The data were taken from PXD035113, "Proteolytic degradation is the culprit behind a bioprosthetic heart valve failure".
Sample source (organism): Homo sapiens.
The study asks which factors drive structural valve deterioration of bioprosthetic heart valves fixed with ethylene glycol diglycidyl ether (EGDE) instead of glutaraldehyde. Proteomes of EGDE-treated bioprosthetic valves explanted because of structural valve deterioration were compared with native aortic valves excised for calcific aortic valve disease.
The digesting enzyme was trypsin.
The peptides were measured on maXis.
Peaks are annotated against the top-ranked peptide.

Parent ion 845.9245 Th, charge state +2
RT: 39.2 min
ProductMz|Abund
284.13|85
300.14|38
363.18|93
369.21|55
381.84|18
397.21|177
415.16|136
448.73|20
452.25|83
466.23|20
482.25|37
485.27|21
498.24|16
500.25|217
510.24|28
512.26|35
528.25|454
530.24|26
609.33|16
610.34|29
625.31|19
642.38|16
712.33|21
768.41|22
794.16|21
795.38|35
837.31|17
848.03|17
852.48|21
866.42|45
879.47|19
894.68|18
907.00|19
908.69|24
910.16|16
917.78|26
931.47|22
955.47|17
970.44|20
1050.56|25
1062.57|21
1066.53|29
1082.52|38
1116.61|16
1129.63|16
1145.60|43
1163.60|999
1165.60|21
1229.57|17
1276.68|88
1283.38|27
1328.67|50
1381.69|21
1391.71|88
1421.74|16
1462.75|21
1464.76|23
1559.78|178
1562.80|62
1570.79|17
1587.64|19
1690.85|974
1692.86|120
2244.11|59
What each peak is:
b3 300.14
y3 363.18
int(PSLA) 369.21
int(PADL) 397.21
b4 415.16
a5 500.25
b5-H2O 510.24
b5 528.25
y5 609.33
b6 625.31
b7 712.33
y7 795.38
y8 866.42
y10 1066.53
b11 1082.52
y11-H2O 1145.60
y11 1163.60
b12 1229.57
y12 1276.68
b13 1328.67
y13 1391.71
y14 1462.75
y15 1559.78
Hits:
  MPADLPSLAADFVESK (99%)
PTMs: none; Theoretical neutral mass: 1689.8284 Da; Error: +3.6 ppm; Intensity explained: 58%; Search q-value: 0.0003; Taxon: Homo sapiens; Measured neutral mass: 1689.834 Da; Order taken from the database: A10-D11, E14-K16